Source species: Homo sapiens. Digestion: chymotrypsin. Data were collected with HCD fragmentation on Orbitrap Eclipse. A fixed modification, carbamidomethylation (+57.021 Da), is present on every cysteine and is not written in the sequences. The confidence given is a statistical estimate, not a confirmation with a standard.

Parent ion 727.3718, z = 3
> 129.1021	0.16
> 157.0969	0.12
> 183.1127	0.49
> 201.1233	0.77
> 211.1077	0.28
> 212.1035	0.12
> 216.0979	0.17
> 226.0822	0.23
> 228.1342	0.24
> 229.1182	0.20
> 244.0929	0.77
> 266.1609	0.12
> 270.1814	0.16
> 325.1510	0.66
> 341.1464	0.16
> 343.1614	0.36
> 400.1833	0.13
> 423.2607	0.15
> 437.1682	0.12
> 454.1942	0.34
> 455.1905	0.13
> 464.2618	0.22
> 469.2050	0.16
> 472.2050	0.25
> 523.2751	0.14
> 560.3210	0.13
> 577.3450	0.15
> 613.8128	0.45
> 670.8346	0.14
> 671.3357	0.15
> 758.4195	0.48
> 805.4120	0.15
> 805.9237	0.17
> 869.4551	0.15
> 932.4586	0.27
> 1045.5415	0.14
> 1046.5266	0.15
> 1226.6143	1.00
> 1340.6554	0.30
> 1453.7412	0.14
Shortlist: {"EVNEVGVLNPNEQPTHKLY": "confident, 99%"}
Modifications: none; Calculated mass: 2179.0909 Da; Precursor error: +1.2 ppm; Matched intensity: 86%; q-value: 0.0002; From protein: Translation factor GUF1, mitochondrial (GUF1, Q8N442); Residues: 296-314; Protein's organism: Homo sapiens
Fragment assignments: 423.2607 (y3+); 560.3210 (y4+); 758.4195 (y6+); 1226.6143 (y10+); 613.8128 (y10++); 1340.6554 (y11+); 670.8346 (y11++); 1453.7412 (y12+); 805.4120 (y14++); 229.1182 (b2+); 343.1614 (b3+); 472.2050 (b4+); 869.4551 (y7-NH3+); 211.1077 (b2-H2O+); 325.1510 (b3-H2O+); 454.1942 (b4-H2O+); 201.1233 (a2+); 129.1021 (int. VG-CO); 157.0969 (int. VG); 212.1035 (int. NP); 216.0979 (int. NE-CO); 226.0822 (int. NE-H2O); 228.1342 (int. LN); 244.0929 (int. NE); 266.1609 (int. HK); 270.1814 (int. GVL); 341.1464 (int. PNE); 400.1833 (int. NEVG); 455.1905 (int. NPNE); 464.2618 (int. PTHK); 469.2050 (int. PNEQ); 577.3450 (int. PTHKL); 671.3357 (y11++ isotope)